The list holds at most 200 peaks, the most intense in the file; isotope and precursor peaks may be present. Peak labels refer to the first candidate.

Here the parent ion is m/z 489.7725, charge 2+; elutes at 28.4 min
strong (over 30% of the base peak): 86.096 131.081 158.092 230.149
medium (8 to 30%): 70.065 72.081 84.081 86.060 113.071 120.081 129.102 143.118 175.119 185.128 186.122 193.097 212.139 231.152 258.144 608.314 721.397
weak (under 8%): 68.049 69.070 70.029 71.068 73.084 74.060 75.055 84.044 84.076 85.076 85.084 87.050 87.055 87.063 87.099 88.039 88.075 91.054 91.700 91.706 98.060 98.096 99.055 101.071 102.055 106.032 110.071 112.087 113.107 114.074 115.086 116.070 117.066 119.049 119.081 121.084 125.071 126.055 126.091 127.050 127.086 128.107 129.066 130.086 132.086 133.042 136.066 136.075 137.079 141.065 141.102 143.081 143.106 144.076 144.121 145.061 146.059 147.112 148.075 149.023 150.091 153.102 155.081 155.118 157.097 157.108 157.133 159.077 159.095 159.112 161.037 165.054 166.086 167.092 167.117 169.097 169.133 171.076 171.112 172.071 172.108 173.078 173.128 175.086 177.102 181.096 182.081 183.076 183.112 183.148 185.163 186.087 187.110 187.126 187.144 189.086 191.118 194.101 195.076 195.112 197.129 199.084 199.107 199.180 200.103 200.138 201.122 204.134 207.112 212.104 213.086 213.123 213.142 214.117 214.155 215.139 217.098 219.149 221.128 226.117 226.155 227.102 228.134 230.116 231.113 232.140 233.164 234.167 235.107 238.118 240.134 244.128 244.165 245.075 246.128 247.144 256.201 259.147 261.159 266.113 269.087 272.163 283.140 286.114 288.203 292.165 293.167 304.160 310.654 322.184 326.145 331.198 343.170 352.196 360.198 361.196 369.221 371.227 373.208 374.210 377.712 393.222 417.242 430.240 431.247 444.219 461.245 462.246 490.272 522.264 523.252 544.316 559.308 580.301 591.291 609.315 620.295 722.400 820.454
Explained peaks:
175.12 y1 +R
232.14 y2 +G
360.20 y3 +Q
461.25 y4 +T
608.31 y5 +F
721.40 y6 +I
159.08 b1 +[Carbamidomethyl]-T
258.14 b2 +V
371.23 b3 +I
157.11 y1-H2O
158.09 y1-NH3
343.17 y3-NH3
444.22 y4-NH3
591.29 y5-NH3
352.20 y6-H2O++
240.13 b2-H2O
131.08 a1
230.15 a2
186.09 internal QG
233.16 internal IF-CO
261.16 internal IF
72.08 Imm-V
74.06 Imm-T
84.04 Imm-Q-NH3
86.10 Imm-L/I
101.07 Imm-Q
112.09 Imm-R-NH3
120.08 Imm-F
73.08 Imm-V isotope
121.08 Imm-F isotope
132.09 a1 isotope
159.10 y1-NH3 isotope
231.15 a2 isotope
234.17 internal IF-CO isotope
259.15 b2 isotope
462.25 y4 isotope
609.32 y5 isotope
722.40 y6 isotope
Peptide matches:
1. [Carbamidomethyl]-TVIFTQGR, probability 85%
2. something else, probability 15%
Molecular formula: C43H71N13O13
Monoisotopic mass: 977.5294 Da
Error: +1.0 ppm
Explained intensity: 53%

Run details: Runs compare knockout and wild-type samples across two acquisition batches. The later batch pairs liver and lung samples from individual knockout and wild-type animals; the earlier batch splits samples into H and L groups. The proteins were cleaved with trypsin. For these spectra the fragmentation method was HCD.